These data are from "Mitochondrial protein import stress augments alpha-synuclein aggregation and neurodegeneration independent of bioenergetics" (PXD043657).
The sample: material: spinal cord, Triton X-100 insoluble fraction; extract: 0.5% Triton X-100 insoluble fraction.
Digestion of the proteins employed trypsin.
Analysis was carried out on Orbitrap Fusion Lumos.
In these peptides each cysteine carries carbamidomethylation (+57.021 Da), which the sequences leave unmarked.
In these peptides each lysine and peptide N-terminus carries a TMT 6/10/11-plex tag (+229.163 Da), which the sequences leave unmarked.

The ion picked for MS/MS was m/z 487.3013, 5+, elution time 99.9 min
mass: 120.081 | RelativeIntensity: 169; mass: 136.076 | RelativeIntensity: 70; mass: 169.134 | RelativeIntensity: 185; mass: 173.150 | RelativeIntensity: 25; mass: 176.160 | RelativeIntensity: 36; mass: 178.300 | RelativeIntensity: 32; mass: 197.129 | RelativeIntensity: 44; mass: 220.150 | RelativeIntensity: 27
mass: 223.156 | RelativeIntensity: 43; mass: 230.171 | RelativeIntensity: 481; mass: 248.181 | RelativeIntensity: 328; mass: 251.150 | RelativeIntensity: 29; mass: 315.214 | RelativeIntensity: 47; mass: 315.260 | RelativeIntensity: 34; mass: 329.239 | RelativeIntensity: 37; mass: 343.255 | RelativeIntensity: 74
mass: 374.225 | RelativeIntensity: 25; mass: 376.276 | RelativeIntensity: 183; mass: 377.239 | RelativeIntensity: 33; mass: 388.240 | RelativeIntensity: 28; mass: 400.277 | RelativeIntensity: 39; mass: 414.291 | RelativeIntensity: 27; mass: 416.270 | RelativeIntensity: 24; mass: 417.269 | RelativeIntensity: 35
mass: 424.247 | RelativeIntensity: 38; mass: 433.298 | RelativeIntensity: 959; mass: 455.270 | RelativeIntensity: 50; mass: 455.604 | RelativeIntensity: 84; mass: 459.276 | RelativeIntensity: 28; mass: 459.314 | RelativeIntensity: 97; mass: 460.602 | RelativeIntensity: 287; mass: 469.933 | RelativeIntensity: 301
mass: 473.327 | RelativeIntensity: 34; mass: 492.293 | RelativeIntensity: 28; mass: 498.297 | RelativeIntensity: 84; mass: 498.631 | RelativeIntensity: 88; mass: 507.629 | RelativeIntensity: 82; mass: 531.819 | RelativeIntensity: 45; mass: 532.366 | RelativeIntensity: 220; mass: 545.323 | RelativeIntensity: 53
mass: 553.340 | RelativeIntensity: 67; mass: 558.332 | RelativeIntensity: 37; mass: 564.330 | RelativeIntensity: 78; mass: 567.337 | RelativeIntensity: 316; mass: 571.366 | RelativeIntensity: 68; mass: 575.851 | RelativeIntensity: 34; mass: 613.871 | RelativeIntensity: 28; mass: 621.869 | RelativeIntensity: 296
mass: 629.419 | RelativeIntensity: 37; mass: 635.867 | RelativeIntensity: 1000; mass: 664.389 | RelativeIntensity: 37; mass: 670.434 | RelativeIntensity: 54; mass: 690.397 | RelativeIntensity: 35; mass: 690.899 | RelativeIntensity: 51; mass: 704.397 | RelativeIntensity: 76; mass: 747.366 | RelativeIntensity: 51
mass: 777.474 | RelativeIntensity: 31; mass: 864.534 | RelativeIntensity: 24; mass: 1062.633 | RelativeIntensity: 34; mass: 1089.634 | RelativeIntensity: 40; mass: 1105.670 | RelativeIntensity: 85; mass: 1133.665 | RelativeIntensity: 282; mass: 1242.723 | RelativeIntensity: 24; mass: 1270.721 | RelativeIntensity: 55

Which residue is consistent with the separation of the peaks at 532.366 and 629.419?
Taking the difference yields 97.053, in agreement with proline (P), residue mass 97.053.

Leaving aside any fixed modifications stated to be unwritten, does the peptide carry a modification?
No.

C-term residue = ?
Lysine, symbol K.

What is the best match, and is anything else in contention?
FRFALPTAHHILGLPVGK
Est. probability: 99%

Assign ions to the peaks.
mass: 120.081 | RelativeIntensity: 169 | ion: F immonium; mass: 136.076 | RelativeIntensity: 70 | ion: ?; mass: 169.134 | RelativeIntensity: 185 | ion: internal-PV-CO; mass: 173.150 | RelativeIntensity: 25 | ion: ?; mass: 176.160 | RelativeIntensity: 36 | ion: ?; mass: 178.300 | RelativeIntensity: 32 | ion: ?; mass: 197.129 | RelativeIntensity: 44 | ion: internal-PV; mass: 220.150 | RelativeIntensity: 27 | ion: ?
mass: 223.156 | RelativeIntensity: 43 | ion: internal-HI-CO; mass: 230.171 | RelativeIntensity: 481 | ion: tag ion; mass: 248.181 | RelativeIntensity: 328 | ion: ?; mass: 251.150 | RelativeIntensity: 29 | ion: internal-HI; mass: 315.214 | RelativeIntensity: 47 | ion: y4++; mass: 315.260 | RelativeIntensity: 34 | ion: ?; mass: 329.239 | RelativeIntensity: 37 | ion: ?; mass: 343.255 | RelativeIntensity: 74 | ion: ?
mass: 374.225 | RelativeIntensity: 25 | ion: ?; mass: 376.276 | RelativeIntensity: 183 | ion: y1; mass: 377.239 | RelativeIntensity: 33 | ion: b1; mass: 388.240 | RelativeIntensity: 28 | ion: ?; mass: 400.277 | RelativeIntensity: 39 | ion: ?; mass: 414.291 | RelativeIntensity: 27 | ion: ?; mass: 416.270 | RelativeIntensity: 24 | ion: y2-NH3; mass: 417.269 | RelativeIntensity: 35 | ion: ?
mass: 424.247 | RelativeIntensity: 38 | ion: b9+++; mass: 433.298 | RelativeIntensity: 959 | ion: y2; mass: 455.270 | RelativeIntensity: 50 | ion: ?; mass: 455.604 | RelativeIntensity: 84 | ion: ?; mass: 459.276 | RelativeIntensity: 28 | ion: ?; mass: 459.314 | RelativeIntensity: 97 | ion: ?; mass: 460.602 | RelativeIntensity: 287 | ion: ?; mass: 469.933 | RelativeIntensity: 301 | ion: b10+++
mass: 473.327 | RelativeIntensity: 34 | ion: ?; mass: 492.293 | RelativeIntensity: 28 | ion: ?; mass: 498.297 | RelativeIntensity: 84 | ion: ?; mass: 498.631 | RelativeIntensity: 88 | ion: ?; mass: 507.629 | RelativeIntensity: 82 | ion: b11+++; mass: 531.819 | RelativeIntensity: 45 | ion: b7++; mass: 532.366 | RelativeIntensity: 220 | ion: y3; mass: 545.323 | RelativeIntensity: 53 | ion: b12+++
mass: 553.340 | RelativeIntensity: 67 | ion: ?; mass: 558.332 | RelativeIntensity: 37 | ion: b8-H2O++; mass: 564.330 | RelativeIntensity: 78 | ion: b13+++; mass: 567.337 | RelativeIntensity: 316 | ion: b8++; mass: 571.366 | RelativeIntensity: 68 | ion: ?; mass: 575.851 | RelativeIntensity: 34 | ion: ?; mass: 613.871 | RelativeIntensity: 28 | ion: ?; mass: 621.869 | RelativeIntensity: 296 | ion: ?
mass: 629.419 | RelativeIntensity: 37 | ion: y4; mass: 635.867 | RelativeIntensity: 1000 | ion: b9++; mass: 664.389 | RelativeIntensity: 37 | ion: ?; mass: 670.434 | RelativeIntensity: 54 | ion: ?; mass: 690.397 | RelativeIntensity: 35 | ion: ?; mass: 690.899 | RelativeIntensity: 51 | ion: ?; mass: 704.397 | RelativeIntensity: 76 | ion: b10++; mass: 747.366 | RelativeIntensity: 51 | ion: ?
mass: 777.474 | RelativeIntensity: 31 | ion: ?; mass: 864.534 | RelativeIntensity: 24 | ion: b5; mass: 1062.633 | RelativeIntensity: 34 | ion: b7; mass: 1089.634 | RelativeIntensity: 40 | ion: ?; mass: 1105.670 | RelativeIntensity: 85 | ion: a8; mass: 1133.665 | RelativeIntensity: 282 | ion: b8; mass: 1242.723 | RelativeIntensity: 24 | ion: ?; mass: 1270.721 | RelativeIntensity: 55 | ion: b9

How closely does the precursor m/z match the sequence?
The calculated m/z comes out at 487.2997, for an error of +3.3 ppm.

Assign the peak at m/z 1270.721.
m/z 1270.721 represents b9, namely the first 9 residues (FRFALPTAH), charge 1+.